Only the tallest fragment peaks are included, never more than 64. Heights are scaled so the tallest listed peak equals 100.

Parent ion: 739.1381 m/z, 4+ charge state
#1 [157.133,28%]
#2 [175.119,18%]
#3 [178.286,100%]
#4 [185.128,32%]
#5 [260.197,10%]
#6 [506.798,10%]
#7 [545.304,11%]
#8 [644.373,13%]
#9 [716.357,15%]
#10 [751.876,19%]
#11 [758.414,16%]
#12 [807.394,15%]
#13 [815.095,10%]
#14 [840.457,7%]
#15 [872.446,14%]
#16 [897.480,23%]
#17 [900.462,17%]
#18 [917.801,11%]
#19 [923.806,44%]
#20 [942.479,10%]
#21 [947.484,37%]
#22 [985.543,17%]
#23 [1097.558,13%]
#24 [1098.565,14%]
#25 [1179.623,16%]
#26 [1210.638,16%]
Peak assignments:
m/z 175.12: y1 +R
m/z 545.30: y4 +QLE
m/z 644.37: y5 +V
m/z 758.41: y6 +N
m/z 985.54: y8 +NL
m/z 1179.62: y10 +GH
m/z 716.36: y12 2+ +HD
m/z 751.88: y13 2+ +A
m/z 872.45: y15 2+ +IQ
m/z 923.81: y24 3+
m/z 947.48: y25 3+ +A
m/z 185.13: b2 +LA
m/z 1097.56: b10
m/z 1210.64: b11 +I
m/z 1098.57: b20 2+
m/z 807.39: y14-NH3 2+
m/z 157.13: a2
Candidate: LAAEQGRLEEIIQAHDGHNLNVQLER - 90%
Mods: none | Chemical formula: C125H205N41O42 | From protein: Energy-dependent translational throttle protein EttA (ettA, P0A9W4) | Residues: 121-146 | Observed mass: 2952.523 Da

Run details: In terms of species, the sample is from Escherichia coli. Anti-FLAG pulldown with TEV elution; sulfo-SDA crosslinking (50-1000 µM) with UV stimulation at 365 nm; LysC/trypsin digestion; Superdex peptide SEC fractionation; nanoLC on 50 cm EASY-Spray C18; Orbitrap Fusion Lumos DDA with HCD; xiSEARCH. For digestion, trypsin was used. The mass spectrometer was Orbitrap Fusion Lumos.